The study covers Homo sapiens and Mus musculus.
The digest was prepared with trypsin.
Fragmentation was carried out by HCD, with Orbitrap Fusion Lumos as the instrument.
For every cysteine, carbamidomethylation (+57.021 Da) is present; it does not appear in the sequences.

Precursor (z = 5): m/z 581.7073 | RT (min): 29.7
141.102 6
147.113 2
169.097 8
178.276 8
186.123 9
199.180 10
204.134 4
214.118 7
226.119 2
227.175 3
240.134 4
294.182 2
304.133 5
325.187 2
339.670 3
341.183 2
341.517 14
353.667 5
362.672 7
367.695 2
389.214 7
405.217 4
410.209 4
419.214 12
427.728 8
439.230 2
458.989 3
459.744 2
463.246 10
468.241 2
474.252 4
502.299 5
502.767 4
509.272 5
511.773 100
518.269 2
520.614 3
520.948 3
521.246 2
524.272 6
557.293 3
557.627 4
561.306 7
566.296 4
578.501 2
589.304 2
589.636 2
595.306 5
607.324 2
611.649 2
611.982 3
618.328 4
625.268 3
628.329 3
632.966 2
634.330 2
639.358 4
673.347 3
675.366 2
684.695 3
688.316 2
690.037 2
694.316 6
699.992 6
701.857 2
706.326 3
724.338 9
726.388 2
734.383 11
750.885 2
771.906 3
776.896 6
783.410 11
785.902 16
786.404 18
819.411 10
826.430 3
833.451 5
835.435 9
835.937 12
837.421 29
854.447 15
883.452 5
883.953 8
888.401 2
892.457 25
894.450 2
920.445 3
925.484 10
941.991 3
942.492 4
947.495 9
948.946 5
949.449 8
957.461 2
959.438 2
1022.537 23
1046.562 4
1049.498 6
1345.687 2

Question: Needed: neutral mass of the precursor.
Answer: 2903.500 Da, found by subtracting 1.00728 from the m/z and multiplying the difference by 5.

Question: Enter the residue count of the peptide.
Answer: 29 residues long.

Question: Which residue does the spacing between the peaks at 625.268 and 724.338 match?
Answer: A difference of 99.070 is observed; it matches valine (V), residue mass 99.068.

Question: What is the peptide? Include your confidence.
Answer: ESHRDVLPDKPAPGAVNVPAAGSHLGQGK (99%)

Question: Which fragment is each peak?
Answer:
- 141.102: internal PA-CO
- 147.113: y1
- 169.097: internal PA
- 186.123: y2-H2O
- 204.134: y2
- 214.118: internal VN
- 226.119: internal APG
- 240.134: internal PAA
- 304.133: b5-H2O++
- 325.187: internal PGAV
- 341.183: internal PDK
- 341.517: y11+++
- 353.667: b6-H2O++
- 362.672: b6++
- 389.214: y4
- 410.209: b7-H2O++
- 419.214: b7++
- 427.728: y9++
- 439.230: internal PGAVN
- 463.246: y10++
- 502.299: y5
- 502.767: y11-H2O++
- 509.272: internal PDKPA
- 511.773: y11++
- 520.614: y17+++
- 520.948: y17+++ M+1
- 521.246: internal PAAGSH
- 524.272: b15+++
- 557.293: b16+++
- 557.627: b16+++ M+1
- 561.306: y12++
- 589.304: b10++
- 595.306: b17+++
- 618.328: y13++
- 625.268: b5
- 628.329: b18+++
- 639.358: y6
- 673.347: b12++
- 690.037: y22+++
- 706.326: b6-H2O
- 724.338: b6
- 726.388: y7
- 771.906: y17-NH3++
- 776.896: b15-H2O++
- 783.410: y8
- 785.902: b15++
- 786.404: b15++ M+1
- 819.411: b7-H2O
- 826.430: b16-H2O++
- 835.435: b16++
- 835.937: b16++ M+1
- 837.421: b7
- 854.447: y9
- 883.452: b17-H2O++
- 883.953: b17-NH3++
- 892.457: b17++
- 925.484: y10
- 941.991: b18++
- 942.492: b18++ M+1
- 1022.537: y11
- 1049.498: b9
- 1345.687: b12

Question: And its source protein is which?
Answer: G2 and S phase-expressed protein 1 (GTSE1, Q9NYZ3, Homo sapiens), residues 273 to 301.

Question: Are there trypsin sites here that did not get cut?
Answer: 1: after R4.

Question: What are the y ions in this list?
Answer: y1, y2, y4, y5, y6, y7, y8, y9, y10, y11, y12, y13, y17 and y22.